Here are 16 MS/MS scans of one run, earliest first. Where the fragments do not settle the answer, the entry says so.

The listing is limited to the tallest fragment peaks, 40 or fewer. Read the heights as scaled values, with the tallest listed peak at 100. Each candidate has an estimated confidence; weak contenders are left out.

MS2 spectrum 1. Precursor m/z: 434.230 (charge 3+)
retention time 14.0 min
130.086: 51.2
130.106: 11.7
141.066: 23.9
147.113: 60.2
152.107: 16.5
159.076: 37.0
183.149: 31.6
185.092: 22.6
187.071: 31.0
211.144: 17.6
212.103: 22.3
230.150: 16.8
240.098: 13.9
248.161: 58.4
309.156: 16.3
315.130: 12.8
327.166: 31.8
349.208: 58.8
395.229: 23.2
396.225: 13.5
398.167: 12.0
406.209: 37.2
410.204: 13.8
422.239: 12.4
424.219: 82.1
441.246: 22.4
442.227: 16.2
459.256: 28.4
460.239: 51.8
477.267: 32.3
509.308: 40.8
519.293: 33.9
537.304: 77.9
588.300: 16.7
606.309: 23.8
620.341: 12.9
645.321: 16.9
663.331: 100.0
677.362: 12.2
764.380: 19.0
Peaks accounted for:
  147.113 y1
  248.161 y2
  349.208 y3
  477.267 y4
  606.309 y5
  663.331 y6
  764.380 y7
  327.166 b3
  424.219 b4
  537.304 b5
  130.086 y1-NH3
  230.150 y2-H2O
  459.256 y4-H2O
  460.239 y4-NH3
  588.300 y5-H2O
  645.321 y6-H2O
  309.156 b3-H2O
  406.209 b4-H2O
  519.293 b5-H2O
  620.341 b6-H2O
  677.362 b7-H2O
  396.225 a4
  509.308 a5
  141.066 TG-H2O internal
  159.076 TG internal
  183.149 PL-CO internal
  187.071 GE internal
  211.144 PL internal
  315.130 GEQ internal
Match: ES(-h2o)KPLTGEQTTK (tentative, 50%); else E(-h2o)SKPLTGEQTTK (tentative, 40%)

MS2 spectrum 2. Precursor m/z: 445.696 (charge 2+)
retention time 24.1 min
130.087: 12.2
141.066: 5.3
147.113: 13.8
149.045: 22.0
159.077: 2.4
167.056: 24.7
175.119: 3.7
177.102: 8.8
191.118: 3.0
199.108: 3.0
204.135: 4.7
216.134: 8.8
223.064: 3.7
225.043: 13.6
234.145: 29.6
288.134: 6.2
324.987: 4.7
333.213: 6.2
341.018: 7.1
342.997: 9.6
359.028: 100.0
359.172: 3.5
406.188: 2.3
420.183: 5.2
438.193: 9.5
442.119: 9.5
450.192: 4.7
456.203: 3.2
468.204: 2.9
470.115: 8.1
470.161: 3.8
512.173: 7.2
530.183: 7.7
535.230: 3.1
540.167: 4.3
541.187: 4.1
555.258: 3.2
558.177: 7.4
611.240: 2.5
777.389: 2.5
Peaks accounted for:
  147.113 y1
  234.145 y2
  333.213 y3
  558.177 b5
  130.087 y1-NH3
  216.134 y2-H2O
  468.204 y4-H2O
  540.167 b5-H2O
  159.077 a2
  530.183 a5
Match: ADFAEVSK, carrying an aluminium ion in place of three protons (+23.958 Da) at an undetermined site (tentative, 40%)

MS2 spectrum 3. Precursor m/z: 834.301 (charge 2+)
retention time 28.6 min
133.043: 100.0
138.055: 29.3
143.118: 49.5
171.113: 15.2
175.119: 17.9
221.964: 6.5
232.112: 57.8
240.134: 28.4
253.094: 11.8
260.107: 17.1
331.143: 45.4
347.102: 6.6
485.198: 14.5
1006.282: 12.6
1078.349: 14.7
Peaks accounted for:
  485.198 y4
  1078.349 y9
  171.113 b2
  331.143 b3
  143.118 a2
  347.102 C(cam)GE internal
  133.043 C(cam) immonium
Match: GIC(cam)VC(cam)GEC(cam)SC(cam)HDVD (fairly confident, 90%)
Share of listed intensity explained: 58%
Bonds covered: 4 of 13
Residues the ladder does not order: G1-I2, V4-C5, G6-C10, H11-D14

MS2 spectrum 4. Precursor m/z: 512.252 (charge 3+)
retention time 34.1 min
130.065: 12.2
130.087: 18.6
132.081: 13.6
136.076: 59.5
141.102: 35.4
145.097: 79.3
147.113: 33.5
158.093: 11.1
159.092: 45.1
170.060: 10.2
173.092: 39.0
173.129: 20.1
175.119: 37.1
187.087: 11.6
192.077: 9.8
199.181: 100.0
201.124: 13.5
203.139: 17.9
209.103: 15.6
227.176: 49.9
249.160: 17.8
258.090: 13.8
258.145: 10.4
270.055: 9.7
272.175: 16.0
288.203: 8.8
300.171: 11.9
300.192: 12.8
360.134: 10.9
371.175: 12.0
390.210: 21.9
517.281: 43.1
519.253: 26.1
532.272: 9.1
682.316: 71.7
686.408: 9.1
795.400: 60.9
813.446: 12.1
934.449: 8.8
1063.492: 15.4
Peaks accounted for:
  147.113 y1
  517.281 y4
  934.449 y7
  1063.492 y8
  173.092 b2
  130.087 y1-NH3
  145.097 a2
  371.175 PC(cam)L internal
  159.092 W immonium
Match: TALWEEC(cam)KPC(cam)LK (fairly confident, 90%)
Share of listed intensity explained: 28%
Bonds covered: 5 of 11
Residues the ladder does not order: T1-A2, L3-W4, E6-K8, P9-L11

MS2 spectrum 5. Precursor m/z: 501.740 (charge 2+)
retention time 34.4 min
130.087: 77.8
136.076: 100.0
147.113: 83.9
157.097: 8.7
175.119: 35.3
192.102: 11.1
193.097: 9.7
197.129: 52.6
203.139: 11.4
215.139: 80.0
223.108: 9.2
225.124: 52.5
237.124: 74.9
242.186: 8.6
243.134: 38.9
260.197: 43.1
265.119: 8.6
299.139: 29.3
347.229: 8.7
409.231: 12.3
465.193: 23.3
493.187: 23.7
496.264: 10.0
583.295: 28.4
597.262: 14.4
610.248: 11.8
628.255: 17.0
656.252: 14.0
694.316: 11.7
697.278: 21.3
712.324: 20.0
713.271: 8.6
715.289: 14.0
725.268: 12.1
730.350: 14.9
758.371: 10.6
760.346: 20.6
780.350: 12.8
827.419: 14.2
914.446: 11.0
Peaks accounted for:
  147.113 y1
  260.197 y2
  347.229 y3
  760.346 y6
  243.134 b2
  493.187 b4
  656.252 b5
  130.087 y1-NH3
  242.186 y2-H2O
  225.124 b2-H2O
  725.268 b6-H2O
  215.139 a2
  465.193 a4
  628.255 a5
  136.076 Y immonium
Match: ELPEYSLK with an aluminium ion in place of three protons (+23.958 Da); the site is not settled (fairly confident, 90%)

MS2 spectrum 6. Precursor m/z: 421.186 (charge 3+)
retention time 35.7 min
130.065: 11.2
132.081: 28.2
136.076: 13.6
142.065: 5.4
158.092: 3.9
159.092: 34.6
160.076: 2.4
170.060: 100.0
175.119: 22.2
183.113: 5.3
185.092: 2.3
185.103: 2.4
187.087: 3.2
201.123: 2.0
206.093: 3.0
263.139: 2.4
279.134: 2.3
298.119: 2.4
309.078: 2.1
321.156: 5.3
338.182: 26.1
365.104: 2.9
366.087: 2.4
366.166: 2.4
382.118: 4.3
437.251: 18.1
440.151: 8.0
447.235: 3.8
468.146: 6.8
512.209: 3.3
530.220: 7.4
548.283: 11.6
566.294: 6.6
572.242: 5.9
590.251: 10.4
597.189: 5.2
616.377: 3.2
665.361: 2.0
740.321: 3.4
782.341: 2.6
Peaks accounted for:
  175.119 y1
  338.182 y2
  437.251 y3
  566.294 y4
  665.361 y5
  468.146 b3
  597.189 b4
  158.092 y1-NH3
  321.156 y2-NH3
  548.283 y4-H2O
  298.119 b2-NH3
  440.151 a3
  263.139 VY internal
  382.118 E(al)EV internal
  136.076 Y immonium
  159.092 W immonium
Match: WQEEVEVYR with an aluminium ion in place of three protons (+23.958 Da); the site is not settled (fairly confident, 90%)

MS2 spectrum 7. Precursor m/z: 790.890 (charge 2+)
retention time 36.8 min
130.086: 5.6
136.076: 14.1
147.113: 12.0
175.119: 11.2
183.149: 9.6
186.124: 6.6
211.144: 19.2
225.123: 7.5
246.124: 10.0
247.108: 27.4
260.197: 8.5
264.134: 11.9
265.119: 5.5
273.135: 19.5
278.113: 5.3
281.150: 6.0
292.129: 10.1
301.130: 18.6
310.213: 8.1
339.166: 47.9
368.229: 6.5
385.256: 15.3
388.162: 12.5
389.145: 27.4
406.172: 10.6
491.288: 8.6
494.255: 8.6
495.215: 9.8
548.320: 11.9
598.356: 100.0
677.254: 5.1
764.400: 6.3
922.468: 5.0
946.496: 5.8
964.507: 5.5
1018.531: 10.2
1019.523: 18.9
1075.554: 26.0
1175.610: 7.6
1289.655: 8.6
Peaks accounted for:
  175.119 y1
  385.256 y3
  548.320 y4
  764.400 y6
  922.468 y8
  1019.523 y9
  1175.610 y11
  1289.655 y12
  292.129 b2
  406.172 b3
  368.229 y3-NH3
  388.162 b3-H2O
  389.145 b3-NH3
  264.134 a2
  136.076 Y immonium
Match: QYNVGPSASQ(deam)YPLR (fairly confident, 95%)
Share of listed intensity explained: 31%
Bonds covered: 8 of 13
Residues the ladder does not order: Q1-Y2, V4-G5, S7-A8, S9-Q10, P12-L13

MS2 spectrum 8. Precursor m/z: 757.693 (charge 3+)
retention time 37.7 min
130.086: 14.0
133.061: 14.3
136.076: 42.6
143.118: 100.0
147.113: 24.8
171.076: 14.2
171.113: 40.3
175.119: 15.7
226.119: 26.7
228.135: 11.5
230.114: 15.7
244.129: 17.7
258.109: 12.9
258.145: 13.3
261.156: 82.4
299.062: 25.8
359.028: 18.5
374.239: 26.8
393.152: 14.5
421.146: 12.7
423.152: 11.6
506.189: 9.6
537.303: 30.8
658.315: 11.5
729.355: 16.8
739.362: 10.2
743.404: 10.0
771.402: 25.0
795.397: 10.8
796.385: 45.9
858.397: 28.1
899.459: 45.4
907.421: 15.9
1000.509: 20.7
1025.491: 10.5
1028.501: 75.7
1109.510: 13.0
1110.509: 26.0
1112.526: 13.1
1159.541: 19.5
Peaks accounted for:
  147.113 y1
  261.156 y2
  374.239 y3
  537.303 y4
  739.362 y6
  796.385 y7
  1025.491 y9
  1112.526 y10
  171.113 b2
  258.145 b3
  658.315 b6
  771.402 b7
  899.459 b8
  1028.501 b9
  1159.541 b10
  130.086 y1-NH3
  244.129 y2-NH3
  907.421 y8-NH3
  143.118 a2
  743.404 a7
  1000.509 a9
  228.135 IN internal
  230.114 TQ internal
  258.109 QE internal
  423.152 GSN(deam)Y internal
  136.076 Y immonium
Match: AVSDRELQEMSTQGSN(deam)YINK (confident, 98%)
Share of listed intensity explained: 75%
Bonds covered: 14 of 19
Residues the ladder does not order: A1-V2, D4-E6, T12-Q13, S15-N16

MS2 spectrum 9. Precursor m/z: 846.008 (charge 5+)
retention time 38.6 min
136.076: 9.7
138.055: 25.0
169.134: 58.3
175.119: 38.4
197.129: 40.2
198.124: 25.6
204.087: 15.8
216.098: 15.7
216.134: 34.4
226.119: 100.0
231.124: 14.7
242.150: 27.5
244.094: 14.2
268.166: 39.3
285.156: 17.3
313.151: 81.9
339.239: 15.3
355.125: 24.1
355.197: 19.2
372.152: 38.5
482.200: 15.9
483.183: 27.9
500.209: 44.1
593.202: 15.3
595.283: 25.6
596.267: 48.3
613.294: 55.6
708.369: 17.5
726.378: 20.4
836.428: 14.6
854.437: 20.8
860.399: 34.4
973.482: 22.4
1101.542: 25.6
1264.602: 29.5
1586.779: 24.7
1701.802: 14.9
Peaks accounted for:
  175.119 y1
  860.399 y6
  973.482 y7
  1101.542 y8
  1264.602 y9
  1586.779 y12
  1701.802 y13
  244.094 b2
  372.152 b3
  500.209 b4
  613.294 b5
  726.378 b6
  854.437 b7
  355.125 b3-NH3
  482.200 b4-H2O
  483.183 b4-NH3
  595.283 b5-H2O
  596.267 b5-NH3
  708.369 b6-H2O
  836.428 b7-H2O
  216.098 a2
  169.134 PV-CO internal
  197.129 PV internal
  198.124 QP-CO internal
  216.134 SK internal
  226.119 QP internal
  242.150 QI internal
  268.166 PVA internal
  285.156 VGQ internal
  313.151 PQS internal
  355.197 SPVA internal
  593.202 PGC(cam)YD internal
  136.076 Y immonium
Match: QDQQIIQPQSPVAVGQSKPGC(cam)YDN(deam)GKHYQINQQWER (fairly confident, 90%)
Share of listed intensity explained: 94%
Bonds covered: 13 of 35
Residues the ladder does not order: Q1-D2, P8-D23, G25-H27, N31-E35

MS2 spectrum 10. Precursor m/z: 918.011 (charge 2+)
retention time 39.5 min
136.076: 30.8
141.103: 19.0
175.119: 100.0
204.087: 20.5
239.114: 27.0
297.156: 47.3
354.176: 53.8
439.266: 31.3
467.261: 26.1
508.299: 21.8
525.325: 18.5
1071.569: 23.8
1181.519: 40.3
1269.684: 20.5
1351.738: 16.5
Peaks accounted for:
  175.119 y1
  525.325 y4
  1269.684 y11
  297.156 b3
  354.176 b4
  467.261 b5
  508.299 y4-NH3
  1351.738 y12-NH3
  141.103 a2
  439.266 a5
Match: PAQGIVTTLENVSPPRR (fairly confident, 90%)
Share of listed intensity explained: 71%
Bonds covered: 6 of 16
Residues the ladder does not order: P1-Q3, T7-S13, P14-R16

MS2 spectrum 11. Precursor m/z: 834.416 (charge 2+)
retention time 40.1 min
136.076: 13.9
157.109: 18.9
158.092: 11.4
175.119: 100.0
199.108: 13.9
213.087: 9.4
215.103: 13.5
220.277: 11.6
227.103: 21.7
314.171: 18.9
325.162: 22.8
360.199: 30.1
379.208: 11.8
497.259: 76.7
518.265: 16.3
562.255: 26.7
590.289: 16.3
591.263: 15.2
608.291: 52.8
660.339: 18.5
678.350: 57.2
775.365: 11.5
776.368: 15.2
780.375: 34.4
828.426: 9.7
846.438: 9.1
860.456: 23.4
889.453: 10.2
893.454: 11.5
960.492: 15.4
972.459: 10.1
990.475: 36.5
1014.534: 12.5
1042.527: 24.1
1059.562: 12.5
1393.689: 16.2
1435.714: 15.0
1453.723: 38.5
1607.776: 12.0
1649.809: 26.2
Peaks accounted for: -
Match: none found

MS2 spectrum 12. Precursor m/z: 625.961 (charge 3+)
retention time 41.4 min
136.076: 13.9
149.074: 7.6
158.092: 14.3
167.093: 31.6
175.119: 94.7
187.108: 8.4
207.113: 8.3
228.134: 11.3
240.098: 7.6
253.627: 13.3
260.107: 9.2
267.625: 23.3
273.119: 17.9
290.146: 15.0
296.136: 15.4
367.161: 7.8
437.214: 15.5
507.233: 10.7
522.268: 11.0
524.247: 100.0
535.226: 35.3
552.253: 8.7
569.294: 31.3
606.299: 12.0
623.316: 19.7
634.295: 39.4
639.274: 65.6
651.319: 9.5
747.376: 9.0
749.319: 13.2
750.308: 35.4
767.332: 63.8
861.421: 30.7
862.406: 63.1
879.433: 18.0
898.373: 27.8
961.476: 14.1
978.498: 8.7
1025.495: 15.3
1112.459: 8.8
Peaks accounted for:
  175.119 y1
  290.146 y2
  437.214 y3
  524.247 y4
  639.274 y5
  767.332 y6
  898.373 y7
  1112.459 y9
  552.253 b4
  651.319 b5
  879.433 b7
  978.498 b8
  158.092 y1-NH3
  273.119 y2-NH3
  749.319 y6-H2O
  750.308 y6-NH3
  240.098 b2-NH3
  535.226 b4-NH3
  267.625 b4-H2O(2+)
  634.295 b5-NH3
  747.376 b6-NH3
  861.421 b7-H2O
  862.406 b7-NH3
  961.476 b8-NH3
  260.107 MQ internal
  296.136 TH(cam) internal
  522.268 H(cam)VLD internal
Match: QQTH(cam)VLDVMQDSFDR (leaning, 65%)

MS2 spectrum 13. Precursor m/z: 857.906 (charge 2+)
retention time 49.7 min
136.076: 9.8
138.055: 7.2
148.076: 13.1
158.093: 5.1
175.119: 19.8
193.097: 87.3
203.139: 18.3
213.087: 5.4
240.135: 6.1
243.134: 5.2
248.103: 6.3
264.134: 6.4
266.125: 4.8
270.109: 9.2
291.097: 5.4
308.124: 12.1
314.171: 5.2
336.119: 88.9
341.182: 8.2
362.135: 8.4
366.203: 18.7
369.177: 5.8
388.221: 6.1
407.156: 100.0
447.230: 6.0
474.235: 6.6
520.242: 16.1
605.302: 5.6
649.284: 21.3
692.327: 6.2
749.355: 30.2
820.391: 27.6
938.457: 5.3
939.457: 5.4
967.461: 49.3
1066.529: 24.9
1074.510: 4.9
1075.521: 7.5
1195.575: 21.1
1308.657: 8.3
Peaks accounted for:
  175.119 y1
  447.230 y4
  605.302 y6
  692.327 y7
  749.355 y8
  820.391 y9
  967.461 y10
  1066.529 y11
  1195.575 y12
  1308.657 y13
  336.119 b2
  407.156 b3
  520.242 b4
  649.284 b5
  158.093 y1-NH3
  193.097 a1
  308.124 a2
  243.134 LE internal
  314.171 ALE internal
  136.076 Y immonium
Match: (cam)-YDALEVFAGSGTSGQR (leaning, 75%)

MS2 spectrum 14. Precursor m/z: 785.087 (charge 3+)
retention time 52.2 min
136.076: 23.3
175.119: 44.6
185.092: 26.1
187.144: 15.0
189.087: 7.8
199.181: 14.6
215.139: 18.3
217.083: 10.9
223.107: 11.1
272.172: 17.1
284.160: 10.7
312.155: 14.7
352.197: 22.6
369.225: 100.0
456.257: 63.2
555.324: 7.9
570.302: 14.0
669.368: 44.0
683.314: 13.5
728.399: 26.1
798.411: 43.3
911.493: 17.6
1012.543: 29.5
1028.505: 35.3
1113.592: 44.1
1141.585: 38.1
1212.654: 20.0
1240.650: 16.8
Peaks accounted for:
  175.119 y1
  272.172 y2
  369.225 y3
  456.257 y4
  555.324 y5
  669.368 y6
  798.411 y7
  911.493 y8
  1012.543 y9
  1113.592 y10
  1212.654 y11
  217.083 b2
  1028.505 b10
  1141.585 b11
  1240.650 b12
  352.197 y3-NH3
  312.155 b3-H2O
  189.087 a2
  185.092 SP internal
  187.144 TL-CO internal
  215.139 TL internal
  284.160 VSP internal
Match: DTLTSRPAQ(deam)GIVTTLENVSPPR (leaning, 80%); else DTLTSR(cit)PAQGIVTTLENVSPPR (doubtful, 10%)

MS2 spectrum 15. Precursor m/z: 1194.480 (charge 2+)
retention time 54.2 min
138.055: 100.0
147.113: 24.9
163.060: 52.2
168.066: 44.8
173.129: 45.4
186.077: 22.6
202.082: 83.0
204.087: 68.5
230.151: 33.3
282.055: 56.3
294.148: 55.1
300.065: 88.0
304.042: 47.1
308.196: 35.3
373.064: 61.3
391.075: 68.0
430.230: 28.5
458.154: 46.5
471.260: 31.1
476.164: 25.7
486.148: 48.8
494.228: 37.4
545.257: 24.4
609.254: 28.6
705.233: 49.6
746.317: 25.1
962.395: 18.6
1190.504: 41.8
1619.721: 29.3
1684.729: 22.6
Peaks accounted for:
  147.113 y1
  294.148 y2
  494.228 y4
  609.254 y5
  304.042 b2
  391.075 b3
  705.233 b6
  230.151 y2-CH4SO
  430.230 y4-CH4SO
  545.257 y5-CH4SO
  1619.721 y14-CH4SO
  373.064 b3-H2O
  486.148 b4-H2O
  308.196 PPL internal
  471.260 PPLY internal
  746.317 PPLYC(cam)D internal
Match: C(pyrocam)C(cam)SINSPPLYC(cam)DSEIDAEM(ox)K (tentative, 40%)

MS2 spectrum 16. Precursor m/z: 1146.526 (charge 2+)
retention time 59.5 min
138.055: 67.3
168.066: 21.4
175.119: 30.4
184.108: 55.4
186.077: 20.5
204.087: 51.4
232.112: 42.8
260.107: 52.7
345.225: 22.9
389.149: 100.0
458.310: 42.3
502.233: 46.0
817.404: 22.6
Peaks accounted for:
  175.119 y1
  345.225 y3
  458.310 y4
  817.404 y7
  260.107 b2
  389.149 b3
  502.233 b4
  232.112 a2
Match: (cam)-AMELLQEEDLMDEDDIAVR (tentative, 40%)

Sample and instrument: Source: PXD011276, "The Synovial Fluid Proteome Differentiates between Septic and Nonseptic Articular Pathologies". Sample: Equus caballus. Synovial fluid treated with hyaluronidase, low-abundance proteins enriched with ProteoMiner beads, on-bead trypsin digestion with RapiGest; nano-LC C18 2 h gradient, Q Exactive HF positive DDA top12 HCD; Progenesis QI label-free quantification. Sample details: material: synovial fluid; health: healthy; collection: post mortem, abattoir; extract: ProteoMiner low-abundance protein enrichment, on-bead tryptic digest. enzyme=trypsin.